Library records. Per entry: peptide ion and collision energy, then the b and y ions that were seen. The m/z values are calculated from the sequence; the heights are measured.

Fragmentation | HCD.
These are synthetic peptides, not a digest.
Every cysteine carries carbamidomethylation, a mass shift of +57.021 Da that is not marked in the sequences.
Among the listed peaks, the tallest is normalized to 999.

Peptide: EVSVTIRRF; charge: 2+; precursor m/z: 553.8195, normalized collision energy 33
471.280|999 b8^2
489.298|888 y8^2
166.086|777 y1
229.118|333 b2
878.521|278 y7
316.150|222 b3
322.187|166 y2
439.764|166 y7^2

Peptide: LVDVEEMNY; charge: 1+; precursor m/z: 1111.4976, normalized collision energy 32
328.187|999 b3
213.160|240 b2
427.255|160 b4
556.298|140 b5
296.124|130 y2
685.340|120 b6
427.165|40 y3
182.081|20 y1
816.381|10 b7

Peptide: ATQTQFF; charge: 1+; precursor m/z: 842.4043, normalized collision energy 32
402.198|999 b4
313.155|932 y2
301.151|710 b3
166.086|666 y1
530.257|311 b5
173.092|289 b2
441.213|289 y3
677.325|244 b6
542.261|89 y4